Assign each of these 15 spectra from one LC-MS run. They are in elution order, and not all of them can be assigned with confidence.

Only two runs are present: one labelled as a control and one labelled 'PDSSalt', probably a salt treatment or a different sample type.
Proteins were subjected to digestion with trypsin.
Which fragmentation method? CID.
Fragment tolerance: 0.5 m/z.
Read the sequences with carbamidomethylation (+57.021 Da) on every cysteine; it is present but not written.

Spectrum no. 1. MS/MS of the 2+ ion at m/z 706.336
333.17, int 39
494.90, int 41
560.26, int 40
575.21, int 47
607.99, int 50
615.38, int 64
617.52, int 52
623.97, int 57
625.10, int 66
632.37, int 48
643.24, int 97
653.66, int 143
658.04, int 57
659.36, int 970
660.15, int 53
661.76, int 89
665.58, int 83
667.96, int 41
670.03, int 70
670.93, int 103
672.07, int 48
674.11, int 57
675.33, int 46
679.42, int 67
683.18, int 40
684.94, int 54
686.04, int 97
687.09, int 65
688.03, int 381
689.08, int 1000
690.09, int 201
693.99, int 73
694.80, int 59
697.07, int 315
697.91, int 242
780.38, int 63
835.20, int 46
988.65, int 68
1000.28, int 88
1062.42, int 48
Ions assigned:
- y3+, 333.17
- y5+, 560.26
- y7+, 780.38
- b5+, 632.37
- b6+, 689.08
- b5-NH3+, 615.38
- b7-NH3+, 835.20
- b9-NH3+, 1062.42
- precursor-H2O++, 697.07
- b6+ isotope, 690.09
Possible sequences:
- QLDQM(ox)GYNIGTR, highly likely, 90%

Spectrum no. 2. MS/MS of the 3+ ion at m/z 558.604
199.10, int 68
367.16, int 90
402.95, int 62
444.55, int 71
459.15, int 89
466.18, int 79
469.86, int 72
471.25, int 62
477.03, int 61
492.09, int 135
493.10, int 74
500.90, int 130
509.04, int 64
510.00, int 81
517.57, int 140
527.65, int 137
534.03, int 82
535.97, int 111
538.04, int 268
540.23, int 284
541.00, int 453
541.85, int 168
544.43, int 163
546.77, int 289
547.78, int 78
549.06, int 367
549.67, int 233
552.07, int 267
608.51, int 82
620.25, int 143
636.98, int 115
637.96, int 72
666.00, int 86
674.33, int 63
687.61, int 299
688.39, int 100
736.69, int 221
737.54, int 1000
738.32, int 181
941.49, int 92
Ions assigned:
- y4+, 492.09
- y5+, 620.25
- y6++, 367.16
- y7++, 402.95
- y9++, 500.90
- y10++, 544.43
- y11++, 608.51
- y12++, 666.00
- b4+, 459.15
- b6+, 674.33
- b9+, 941.49
- b9++, 471.25
- b10++, 527.65
Possible sequences:
- DDLDQSPVALQESTR, highly likely, 90%

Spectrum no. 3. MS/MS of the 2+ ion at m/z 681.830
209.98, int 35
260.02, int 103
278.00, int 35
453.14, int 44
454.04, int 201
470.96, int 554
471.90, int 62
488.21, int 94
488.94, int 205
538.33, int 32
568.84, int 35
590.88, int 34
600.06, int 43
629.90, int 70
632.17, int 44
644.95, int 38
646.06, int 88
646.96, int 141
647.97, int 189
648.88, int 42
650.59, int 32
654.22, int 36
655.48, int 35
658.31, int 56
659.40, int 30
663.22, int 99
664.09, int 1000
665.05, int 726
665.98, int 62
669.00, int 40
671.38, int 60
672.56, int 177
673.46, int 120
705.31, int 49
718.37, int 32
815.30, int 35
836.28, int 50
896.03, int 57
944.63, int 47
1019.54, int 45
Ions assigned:
- y6+, 647.97
- y7+, 705.31
- y8+, 836.28
- y12++, 646.06
- b6+, 658.31
- precursor-H2O++, 672.56
- y6+ isotope, 648.88
- b6+ isotope, 659.40
Possible sequences:
- AVDLQMGSIADDK, highly likely, 90%

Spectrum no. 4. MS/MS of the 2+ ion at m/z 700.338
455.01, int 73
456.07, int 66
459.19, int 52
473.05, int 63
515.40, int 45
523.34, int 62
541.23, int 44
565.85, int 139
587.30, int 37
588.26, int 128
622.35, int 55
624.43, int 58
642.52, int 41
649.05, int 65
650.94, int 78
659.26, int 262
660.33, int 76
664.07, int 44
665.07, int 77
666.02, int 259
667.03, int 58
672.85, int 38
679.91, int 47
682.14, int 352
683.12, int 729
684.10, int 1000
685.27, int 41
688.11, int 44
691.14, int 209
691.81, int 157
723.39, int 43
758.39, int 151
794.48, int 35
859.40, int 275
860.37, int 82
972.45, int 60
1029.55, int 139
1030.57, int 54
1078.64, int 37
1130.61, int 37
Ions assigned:
- y6+, 859.40
- b5+, 541.23
- b9+, 1078.64
- b5-H2O+, 523.34
- precursor-H2O++, 691.14
- y6+ isotope, 860.37
Possible sequences:
- IENSPYVFQM(ox)R, about even, 45%
- AEDAPGTSGWPRR, less likely, 5%
- none of these, about even, 50%

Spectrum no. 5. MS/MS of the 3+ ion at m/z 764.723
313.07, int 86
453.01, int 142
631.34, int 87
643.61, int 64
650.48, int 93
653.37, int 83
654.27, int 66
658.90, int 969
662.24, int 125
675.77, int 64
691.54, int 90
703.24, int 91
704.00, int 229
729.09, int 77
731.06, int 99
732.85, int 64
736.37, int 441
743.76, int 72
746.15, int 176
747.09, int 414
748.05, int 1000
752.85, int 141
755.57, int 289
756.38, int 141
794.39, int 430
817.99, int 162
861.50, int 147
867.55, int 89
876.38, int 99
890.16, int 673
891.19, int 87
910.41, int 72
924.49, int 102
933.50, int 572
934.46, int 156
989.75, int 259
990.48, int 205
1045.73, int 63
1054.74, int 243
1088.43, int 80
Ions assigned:
- y6+, 643.61
- y12++, 675.77
- y13++, 704.00
- y15++, 817.99
- y17++, 890.16
- y18++, 933.50
- y19++, 990.48
- y20++, 1054.74
- y18-H2O++, 924.49
- y20-H2O++, 1045.73
Possible sequences:
- ALELSGSDLGGCNLYVAEAKPK, highly likely, 90%

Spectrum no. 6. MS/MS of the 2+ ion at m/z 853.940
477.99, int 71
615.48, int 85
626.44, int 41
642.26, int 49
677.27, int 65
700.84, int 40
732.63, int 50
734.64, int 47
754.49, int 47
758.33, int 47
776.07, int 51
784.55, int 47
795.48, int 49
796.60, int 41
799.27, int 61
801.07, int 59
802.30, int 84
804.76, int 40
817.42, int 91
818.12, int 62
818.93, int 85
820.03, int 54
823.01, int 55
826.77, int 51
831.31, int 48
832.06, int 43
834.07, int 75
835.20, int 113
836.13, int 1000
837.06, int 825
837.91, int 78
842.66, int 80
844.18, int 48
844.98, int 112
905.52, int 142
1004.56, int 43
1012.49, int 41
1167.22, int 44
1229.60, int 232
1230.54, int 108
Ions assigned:
- y7+, 758.33
- y8+, 905.52
- y9+, 1004.56
- y12+, 1229.60
- y12++, 615.48
- b5+, 477.99
- b9+, 802.30
- precursor-H2O++, 844.98
- y12+ isotope, 1230.54
Possible sequences:
- GGVYTPGAVFGPTDLQK, highly likely, 90%

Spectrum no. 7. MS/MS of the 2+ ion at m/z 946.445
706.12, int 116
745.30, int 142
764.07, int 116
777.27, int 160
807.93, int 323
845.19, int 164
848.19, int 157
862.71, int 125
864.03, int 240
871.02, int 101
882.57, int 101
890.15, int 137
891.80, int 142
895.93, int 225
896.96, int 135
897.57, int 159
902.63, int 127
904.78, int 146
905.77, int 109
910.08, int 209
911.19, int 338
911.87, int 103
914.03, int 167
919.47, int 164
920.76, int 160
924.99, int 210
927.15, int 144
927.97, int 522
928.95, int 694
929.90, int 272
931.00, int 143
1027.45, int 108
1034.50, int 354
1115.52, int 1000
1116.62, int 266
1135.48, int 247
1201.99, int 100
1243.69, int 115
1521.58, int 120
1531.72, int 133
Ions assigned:
- y7+, 745.30
- y11+, 1115.52
- y12+, 1243.69
- y14+, 1521.58
- b7+, 777.27
- y11+ isotope, 1116.62
Possible sequences:
- SPGEFMQPASDAVTEVAR, highly likely, 90%

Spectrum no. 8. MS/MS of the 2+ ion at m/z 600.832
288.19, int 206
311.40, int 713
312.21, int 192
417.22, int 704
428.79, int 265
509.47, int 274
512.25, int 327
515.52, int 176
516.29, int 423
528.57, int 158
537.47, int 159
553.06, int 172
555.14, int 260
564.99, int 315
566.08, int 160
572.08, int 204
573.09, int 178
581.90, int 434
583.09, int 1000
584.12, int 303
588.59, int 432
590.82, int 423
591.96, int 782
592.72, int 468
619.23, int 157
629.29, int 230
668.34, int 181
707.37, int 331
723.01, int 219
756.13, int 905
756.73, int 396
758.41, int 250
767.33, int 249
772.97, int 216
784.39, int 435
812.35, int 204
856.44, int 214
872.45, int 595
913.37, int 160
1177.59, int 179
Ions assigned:
- y2+, 288.19
- y3+, 417.22
- y4+, 516.29
- y5+, 629.29
- y6+, 758.41
- y7+, 872.45
- b8+, 784.39
- b9+, 913.37
- b6-NH3+, 555.14
- b7-NH3+, 668.34
- b8-NH3+, 767.33
- precursor-H2O++, 591.96
Possible sequences:
- GSALNELVELR, almost certain, 99%

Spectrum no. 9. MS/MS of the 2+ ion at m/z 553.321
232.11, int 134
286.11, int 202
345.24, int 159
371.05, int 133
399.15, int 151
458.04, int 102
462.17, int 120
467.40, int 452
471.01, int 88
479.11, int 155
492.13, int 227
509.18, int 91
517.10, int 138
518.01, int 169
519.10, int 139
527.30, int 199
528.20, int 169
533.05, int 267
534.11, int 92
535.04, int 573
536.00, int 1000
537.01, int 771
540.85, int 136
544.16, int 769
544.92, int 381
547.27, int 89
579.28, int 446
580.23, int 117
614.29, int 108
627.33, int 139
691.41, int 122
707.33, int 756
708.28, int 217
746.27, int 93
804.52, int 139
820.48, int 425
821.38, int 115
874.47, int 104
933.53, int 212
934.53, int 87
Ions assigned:
- y2+, 232.11
- y3+, 345.24
- y4+, 492.13
- y5+, 579.28
- y6+, 707.33
- y7+, 820.48
- y8+, 933.53
- y8++, 467.40
- b3+, 286.11
- b4+, 399.15
- b5+, 527.30
- b6+, 614.29
- b8+, 874.47
- b5-H2O+, 509.18
- precursor-H2O++, 544.16
- y5+ isotope, 580.23
- y6+ isotope, 708.28
- y7+ isotope, 821.38
- y8+ isotope, 934.53
Possible sequences:
- TALLQSFLGR, almost certain, 99%

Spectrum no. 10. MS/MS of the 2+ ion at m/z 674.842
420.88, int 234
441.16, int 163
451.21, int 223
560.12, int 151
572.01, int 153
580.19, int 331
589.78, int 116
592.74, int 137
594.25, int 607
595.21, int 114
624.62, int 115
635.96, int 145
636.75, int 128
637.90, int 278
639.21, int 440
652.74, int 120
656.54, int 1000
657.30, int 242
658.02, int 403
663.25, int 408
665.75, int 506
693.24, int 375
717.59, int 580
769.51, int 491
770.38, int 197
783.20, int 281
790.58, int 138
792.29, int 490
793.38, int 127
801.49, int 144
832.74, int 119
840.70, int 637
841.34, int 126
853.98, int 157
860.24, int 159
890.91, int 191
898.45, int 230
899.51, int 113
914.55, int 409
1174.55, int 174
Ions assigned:
- y3+, 451.21
- y4+, 580.19
- y5+, 693.24
- y6+, 792.29
- y10++, 589.78
- b7+, 656.54
- b8+, 769.51
- b9+, 898.45
- b11+, 1174.55
- precursor-H2O++, 665.75
- b8+ isotope, 770.38
- y6+ isotope, 793.38
- b9+ isotope, 899.51
Possible sequences:
- GISDALVLEM(ox)ER, almost certain, 99%

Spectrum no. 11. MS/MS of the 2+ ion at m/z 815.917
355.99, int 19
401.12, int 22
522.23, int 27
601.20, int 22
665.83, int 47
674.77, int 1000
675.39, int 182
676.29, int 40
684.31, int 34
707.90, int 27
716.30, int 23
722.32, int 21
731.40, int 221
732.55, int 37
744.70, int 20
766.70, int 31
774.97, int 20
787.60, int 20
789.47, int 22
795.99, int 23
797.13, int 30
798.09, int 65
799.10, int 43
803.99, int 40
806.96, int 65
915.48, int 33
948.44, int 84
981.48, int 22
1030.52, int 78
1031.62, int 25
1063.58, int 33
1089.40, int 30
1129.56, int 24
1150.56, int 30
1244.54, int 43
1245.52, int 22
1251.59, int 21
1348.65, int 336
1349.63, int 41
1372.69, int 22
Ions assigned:
- y9+, 915.48
- y10+, 1030.52
- y11+, 1129.56
- y14++, 707.90
- b6+, 601.20
- b7+, 716.30
- precursor-H2O++, 806.96
- y10+ isotope, 1031.62
Possible sequences:
- SEGLDVDEGGLTALVR, highly likely, 90%

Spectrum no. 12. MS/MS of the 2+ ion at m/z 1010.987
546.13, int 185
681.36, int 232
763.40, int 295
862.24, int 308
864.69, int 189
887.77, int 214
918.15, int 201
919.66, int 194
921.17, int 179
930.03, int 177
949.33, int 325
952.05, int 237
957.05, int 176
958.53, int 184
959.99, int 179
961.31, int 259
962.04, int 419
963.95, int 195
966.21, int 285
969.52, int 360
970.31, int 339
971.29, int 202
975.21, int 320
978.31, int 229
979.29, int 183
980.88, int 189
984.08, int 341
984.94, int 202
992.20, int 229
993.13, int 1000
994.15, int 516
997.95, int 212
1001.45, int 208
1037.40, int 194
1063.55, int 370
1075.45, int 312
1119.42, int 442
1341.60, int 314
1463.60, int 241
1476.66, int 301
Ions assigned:
- y9+, 763.40
- y10+, 862.24
- y11+, 949.33
- y12+, 1063.55
- y16+, 1463.60
- b9+, 958.53
Possible sequences:
- EIDSIGDDLNSVSSSIGGGAK, highly likely, 90%

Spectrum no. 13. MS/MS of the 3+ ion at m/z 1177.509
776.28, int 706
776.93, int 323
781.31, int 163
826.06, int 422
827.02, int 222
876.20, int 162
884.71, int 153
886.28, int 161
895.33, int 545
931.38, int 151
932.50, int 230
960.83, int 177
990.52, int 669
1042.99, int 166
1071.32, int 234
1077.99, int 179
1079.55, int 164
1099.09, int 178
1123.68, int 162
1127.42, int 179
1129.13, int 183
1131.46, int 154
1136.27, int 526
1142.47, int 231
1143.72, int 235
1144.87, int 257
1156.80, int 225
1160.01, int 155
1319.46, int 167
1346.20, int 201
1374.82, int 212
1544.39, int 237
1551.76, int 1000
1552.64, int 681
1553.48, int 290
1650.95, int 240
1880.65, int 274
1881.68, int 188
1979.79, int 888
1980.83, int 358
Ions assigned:
- y6+, 781.31
- y13+, 1551.76
- y13++, 776.28
- y14+, 1650.95
- y14++, 826.06
- b11+, 1143.72
- b16++, 884.71
- b17+, 1880.65
- b18+, 1979.79
- b18++, 990.52
- b24++, 1319.46
- y13+ isotope, 1552.64
- b17+ isotope, 1881.68
- b18+ isotope, 1980.83
Possible sequences:
- LPAETGQDDDTGYDECIVPSDMNLITDQDFR, about even, 60%
- none of these, about even, 40%

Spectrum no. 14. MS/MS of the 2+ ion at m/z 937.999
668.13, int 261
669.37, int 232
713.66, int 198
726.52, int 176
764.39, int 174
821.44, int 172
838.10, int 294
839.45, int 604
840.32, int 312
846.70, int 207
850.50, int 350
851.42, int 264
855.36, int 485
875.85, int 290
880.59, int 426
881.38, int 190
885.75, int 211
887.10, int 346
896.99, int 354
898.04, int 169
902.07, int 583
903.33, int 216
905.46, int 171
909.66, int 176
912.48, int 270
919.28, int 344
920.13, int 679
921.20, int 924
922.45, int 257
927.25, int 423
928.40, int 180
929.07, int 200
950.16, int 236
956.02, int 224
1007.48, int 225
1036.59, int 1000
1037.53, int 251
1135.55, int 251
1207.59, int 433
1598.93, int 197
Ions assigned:
- y7+, 850.50
- y9+, 1036.59
- y10+, 1135.55
- y16++, 909.66
- b8+, 839.45
- b8-H2O+, 821.44
- b10-H2O+, 1007.48
- precursor-H2O++, 929.07
- b8+ isotope, 840.32
- y9+ isotope, 1037.53
Possible sequences:
- GVDEILLVSVNDPFVMK, highly likely, 90%

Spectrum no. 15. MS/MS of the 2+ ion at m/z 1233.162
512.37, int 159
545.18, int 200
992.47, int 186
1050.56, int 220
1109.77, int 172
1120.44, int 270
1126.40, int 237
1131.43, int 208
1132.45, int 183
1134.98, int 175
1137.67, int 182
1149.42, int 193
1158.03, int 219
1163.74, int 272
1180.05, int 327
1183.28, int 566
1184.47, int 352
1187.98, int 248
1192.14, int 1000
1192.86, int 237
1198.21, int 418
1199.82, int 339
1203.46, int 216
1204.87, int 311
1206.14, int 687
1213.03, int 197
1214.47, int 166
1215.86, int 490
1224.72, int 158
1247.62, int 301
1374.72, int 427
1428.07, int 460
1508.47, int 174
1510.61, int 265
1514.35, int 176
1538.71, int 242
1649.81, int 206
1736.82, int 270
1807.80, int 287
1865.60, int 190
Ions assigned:
- y5+, 545.18
- y12+, 1198.21
- b17+, 1736.82
- b18+, 1807.80
- a11+, 1126.40
Possible sequences:
- TIEVGVFTGYSLLATALALPEDGK, about even, 40%
- HPGVPYIVFPGNVGNSTALAEVVK, less likely, 15%
- none of these, about even, 45%